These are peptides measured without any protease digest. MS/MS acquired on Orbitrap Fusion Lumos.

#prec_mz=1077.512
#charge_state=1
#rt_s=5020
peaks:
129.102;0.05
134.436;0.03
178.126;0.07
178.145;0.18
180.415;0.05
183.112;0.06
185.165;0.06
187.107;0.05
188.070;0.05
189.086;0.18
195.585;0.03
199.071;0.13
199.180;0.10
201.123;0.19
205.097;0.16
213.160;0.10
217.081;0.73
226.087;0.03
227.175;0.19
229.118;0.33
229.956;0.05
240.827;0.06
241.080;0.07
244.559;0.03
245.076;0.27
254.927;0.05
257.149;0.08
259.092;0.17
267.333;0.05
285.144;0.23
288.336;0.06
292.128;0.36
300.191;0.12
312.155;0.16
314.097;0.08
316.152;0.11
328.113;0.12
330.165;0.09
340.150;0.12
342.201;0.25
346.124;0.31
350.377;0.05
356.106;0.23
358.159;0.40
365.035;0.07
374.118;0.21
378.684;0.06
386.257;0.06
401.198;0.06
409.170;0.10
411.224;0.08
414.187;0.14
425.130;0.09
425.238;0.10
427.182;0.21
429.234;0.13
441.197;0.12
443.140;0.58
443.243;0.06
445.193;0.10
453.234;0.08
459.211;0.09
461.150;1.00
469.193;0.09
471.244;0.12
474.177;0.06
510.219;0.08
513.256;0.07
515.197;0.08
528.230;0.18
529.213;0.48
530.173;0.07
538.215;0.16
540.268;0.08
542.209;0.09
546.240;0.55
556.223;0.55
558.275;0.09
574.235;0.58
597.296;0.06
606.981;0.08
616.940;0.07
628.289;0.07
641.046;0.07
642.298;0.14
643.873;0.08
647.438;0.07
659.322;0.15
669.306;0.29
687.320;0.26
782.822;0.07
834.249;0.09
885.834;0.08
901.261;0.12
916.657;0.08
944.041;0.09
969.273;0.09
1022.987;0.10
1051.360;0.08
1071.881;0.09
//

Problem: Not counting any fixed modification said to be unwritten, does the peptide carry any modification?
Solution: The answer is no.

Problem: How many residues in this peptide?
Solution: Residues: 9.

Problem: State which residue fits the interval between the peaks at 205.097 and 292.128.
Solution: The difference is 87.031, which corresponds to serine (S), residue mass 87.032.

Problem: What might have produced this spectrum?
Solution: SEEDLLVSW (firm)

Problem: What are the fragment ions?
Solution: 205.097 -> y1 | 292.128 -> y2 | 217.081 -> b2 | 346.124 -> b3 | 461.150 -> b4 | 574.235 -> b5 | 687.320 -> b6 | 443.140 -> b4-18 | 556.223 -> b5-18 | 669.306 -> b6-18 | 189.086 -> a2 | 546.240 -> a5 | 659.322 -> a6 | 300.191 -> LVS internal | 340.150 -> EDL-18 internal | 342.201 -> DLL internal | 356.106 -> EED-18 internal | 358.159 -> EDL internal | 374.118 -> EED internal | 471.244 -> EDLL internal

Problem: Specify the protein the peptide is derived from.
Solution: Tight junction-associated protein 1 (TJAP1, Q5JTD0), residues 406 to 414.

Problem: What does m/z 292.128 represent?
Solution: That peak, m/z 292.128, is y2: the last 2 residues (SW), charge 1+.

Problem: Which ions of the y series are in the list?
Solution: y1 and y2.